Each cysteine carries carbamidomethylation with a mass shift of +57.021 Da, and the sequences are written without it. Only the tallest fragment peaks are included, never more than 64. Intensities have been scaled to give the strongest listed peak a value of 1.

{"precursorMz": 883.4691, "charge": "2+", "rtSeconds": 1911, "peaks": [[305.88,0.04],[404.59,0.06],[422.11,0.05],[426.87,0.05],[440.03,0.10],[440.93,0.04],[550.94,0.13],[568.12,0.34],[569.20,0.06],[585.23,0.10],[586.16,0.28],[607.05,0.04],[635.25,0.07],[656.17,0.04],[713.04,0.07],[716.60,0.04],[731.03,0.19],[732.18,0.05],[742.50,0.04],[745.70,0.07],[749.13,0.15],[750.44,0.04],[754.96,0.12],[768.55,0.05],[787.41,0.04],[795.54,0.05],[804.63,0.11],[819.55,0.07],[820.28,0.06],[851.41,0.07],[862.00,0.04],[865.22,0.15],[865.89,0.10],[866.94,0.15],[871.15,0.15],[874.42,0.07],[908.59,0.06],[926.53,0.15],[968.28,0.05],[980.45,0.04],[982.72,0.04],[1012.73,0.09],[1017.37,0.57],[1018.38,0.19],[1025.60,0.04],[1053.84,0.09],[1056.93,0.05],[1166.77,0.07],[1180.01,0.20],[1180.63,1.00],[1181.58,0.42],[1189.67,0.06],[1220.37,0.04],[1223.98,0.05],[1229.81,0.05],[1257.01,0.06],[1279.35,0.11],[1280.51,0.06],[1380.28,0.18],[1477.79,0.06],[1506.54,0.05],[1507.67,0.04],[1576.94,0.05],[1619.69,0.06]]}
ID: GTVQTVYPLTETSELK (0.99)
Formula: C78H128N18O28
Mass error: +5.2 ppm
Bond coverage: 8 of 15
Source protein: Carboxyl-terminal processing protease (C8U37_10811, A0A2T5IKU0)
Neutral mass: 1764.924 Da
Residues whose order the peaks leave open: G1-T2, P8-E14
Fragment assignments:
568.12	b6-18
586.16	b6
731.03	b7-18
749.13	b7
754.96	y13^2+
804.63	y14^2+
874.42	precursor-18^2+
1017.37	y9
1018.38	y9 isotope
1180.63	y10
1181.58	y10 isotope
1279.35	y11
1280.51	y11 isotope
1380.28	y12
1506.54	b14
1507.67	b14 isotope
1619.69	b15

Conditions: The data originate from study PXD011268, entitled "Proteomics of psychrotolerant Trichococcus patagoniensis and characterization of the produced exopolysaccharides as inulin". In terms of species, the sample is from Trichococcus patagoniensis. Digestion: trypsin. Spectra were acquired by CID fragmentation; the instrument was LTQ Orbitrap. The fragment scans are low resolution (about ±0.5 m/z).